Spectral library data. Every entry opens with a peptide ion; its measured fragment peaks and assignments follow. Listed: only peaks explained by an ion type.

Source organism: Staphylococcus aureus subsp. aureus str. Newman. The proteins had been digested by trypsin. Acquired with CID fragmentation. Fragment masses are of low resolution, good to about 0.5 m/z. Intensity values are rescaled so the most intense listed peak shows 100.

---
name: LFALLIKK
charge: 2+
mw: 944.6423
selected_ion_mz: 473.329
peakList:
  - [233.2, 28, "a_2"]
  - [261.2, 16, "b_2"]
  - [275.3, 4, "y_2"]
  - [332.1, 11, "b_3"]
  - [343.3, 3, "y_6++"]
  - [388.3, 9, "y_3"]
  - [416.9, 21, "y_7++"]
  - [445.4, 6, "b_4"]
  - [501.4, 14, "y_4"]
  - [530.5, 4, "a_5"]
  - [558.4, 10, "b_5"]
  - [614.5, 19, "y_5"]
  - [667.6, 4, "y_6-H2O"]
  - [671.6, 9, "b_6"]
  - [685.6, 100, "y_6"]
  - [686.6, 4, "y_6 iso1"]
  - [832.7, 14, "y_7"]
Conf.: secure

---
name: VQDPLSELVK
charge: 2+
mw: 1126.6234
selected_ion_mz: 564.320
peakList:
  - [211.1, 6, "b_2-NH3"]
  - [228.1, 14, "b_2"]
  - [326.1, 4, "b_3-NH3"]
  - [343.2, 15, "b_3"]
  - [514.8, 8, "y_9++"]
  - [555.6, 13, "p-H2O++"]
  - [575.4, 4, "y_5"]
  - [785.5, 48, "y_7"]
  - [900.6, 100, "y_8"]
  - [981.6, 4, "b_9"]
  - [1011.7, 3, "y_9-NH3"]
Conf.: secure

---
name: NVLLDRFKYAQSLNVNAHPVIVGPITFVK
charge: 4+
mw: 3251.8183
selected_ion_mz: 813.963
peakList:
  - [585.6, 10, "y_11++"]
  - [695.6, 25, "b_18+++"]
  - [761.2, 69, "y_7 or b_20+++"]
  - [796.2, 16, "y_15++"]
  - [860.6, 18, "y_8"]
  - [900.5, 21, "y_24+++ or y_17-H2O++"]
  - [909.8, 17, "y_17++"]
  - [938.8, 22, "b_16++ or y_25+++"]
  - [953.3, 36, "y_18++"]
  - [973.8, 35, "y_9 or b_17++"]
  - [986.6, 11, "b_8"]
  - [1014.3, 100, "y_27+++"]
  - [1017.4, 12, "y_19++"]
  - [1042.9, 57, "b_18++"]
  - [1052.9, 15, "y_20++"]
  - [1134.4, 11, "y_21++"]
  - [1169.7, 36, "y_11"]
  - [1170.8, 24, "y_11 iso1"]
Conf.: secure

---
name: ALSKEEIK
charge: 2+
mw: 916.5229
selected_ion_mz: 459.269
peakList:
  - [147.1, 6, "y_1"]
  - [157.1, 15, "a_2"]
  - [185.1, 8, "b_2"]
  - [242.1, 8, "y_2-H2O"]
  - [260.2, 47, "y_2"]
  - [367.2, 50, "y_6++"]
  - [389.3, 4, "y_3"]
  - [400.4, 2, "b_4"]
  - [423.8, 29, "y_7++"]
  - [450.2, 66, "p-H2O++"]
  - [500.3, 3, "y_4-H2O"]
  - [511.2, 4, "b_5-H2O"]
  - [518.3, 14, "y_4"]
  - [529.3, 6, "b_5"]
  - [530.4, 3, "b_5 iso1"]
  - [640.4, 8, "b_6-H2O"]
  - [646.4, 9, "y_5"]
  - [658.3, 83, "b_6"]
  - [659.3, 4, "b_6 iso1"]
  - [733.4, 100, "y_6"]
  - [734.4, 5, "y_6 iso1"]
  - [753.4, 4, "b_7-H2O"]
  - [771.4, 23, "b_7"]
Conf.: secure

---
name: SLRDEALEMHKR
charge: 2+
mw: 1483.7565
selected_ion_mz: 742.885
peakList:
  - [472.3, 25, "b_4"]
  - [571.4, 58, "y_4"]
  - [572.5, 13, "y_4 iso1"]
  - [573.4, 14, "a_5"]
  - [601.3, 34, "b_5"]
  - [602.4, 14, "b_5 iso1"]
  - [656.1, 35, "b_11++"]
  - [690.7, 21, "y_11-H2O++"]
  - [734.2, 100, "p-H2O++"]
  - [785.6, 12, "b_7"]
  - [884.5, 47, "y_7"]
  - [885.5, 19, "y_7 iso1"]
  - [914.6, 78, "b_8"]
  - [915.6, 27, "b_8 iso1"]
  - [1013.7, 38, "y_8"]
  - [1014.6, 23, "y_8 iso1"]
  - [1045.6, 24, "b_9"]
  - [1046.6, 15, "b_9 iso1"]
  - [1110.7, 17, "y_9-H2O"]
  - [1128.7, 26, "y_9"]
  - [1129.8, 18, "y_9 iso1"]
  - [1182.8, 13, "b_10"]
  - [1310.8, 91, "b_11"]
  - [1311.8, 58, "b_11 iso1"]
Conf.: secure